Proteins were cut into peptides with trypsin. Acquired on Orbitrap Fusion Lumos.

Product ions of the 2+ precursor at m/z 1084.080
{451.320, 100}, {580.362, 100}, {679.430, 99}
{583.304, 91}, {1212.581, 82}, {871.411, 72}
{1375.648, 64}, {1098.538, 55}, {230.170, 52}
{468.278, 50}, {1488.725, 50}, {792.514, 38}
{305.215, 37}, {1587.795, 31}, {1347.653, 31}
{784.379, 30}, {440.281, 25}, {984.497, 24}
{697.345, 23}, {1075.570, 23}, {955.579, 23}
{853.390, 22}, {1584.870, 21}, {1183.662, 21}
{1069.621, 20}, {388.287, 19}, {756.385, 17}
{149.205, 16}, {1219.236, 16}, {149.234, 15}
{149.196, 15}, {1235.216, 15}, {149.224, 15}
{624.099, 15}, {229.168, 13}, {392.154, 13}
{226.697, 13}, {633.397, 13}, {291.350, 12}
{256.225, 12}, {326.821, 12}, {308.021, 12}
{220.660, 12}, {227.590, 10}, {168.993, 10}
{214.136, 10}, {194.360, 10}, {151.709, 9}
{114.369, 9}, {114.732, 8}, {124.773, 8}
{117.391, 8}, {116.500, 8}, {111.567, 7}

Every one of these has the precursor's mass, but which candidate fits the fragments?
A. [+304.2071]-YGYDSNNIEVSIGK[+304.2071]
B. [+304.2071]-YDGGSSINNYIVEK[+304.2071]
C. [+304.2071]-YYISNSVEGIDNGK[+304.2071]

Option B. Number of matched b and y ions: 2 for A, 18 for B and 2 for C.

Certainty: 99%
Matched peaks:
ion	m/z
y1 +K[+304.2071]	451.320
y2 +E	580.362
y3 +V	679.430
y4 +I	792.514
y5 +Y	955.579
y6 +N	1069.621
y7 +N	1183.662
b1 +[+304.2071]-Y	468.278
b2 +D	583.304
b4 +GG	697.345
b5 +S	784.379
b6 +S	871.411
b7 +I	984.497
b8 +N	1098.538
b9 +N	1212.581
b10 +Y	1375.648
b11 +I	1488.725
b12 +V	1587.795
a1	440.281
a5	756.385
a10	1347.653
precursor-NH3 2+	1075.570
int. NNY	392.154
whole tag	305.215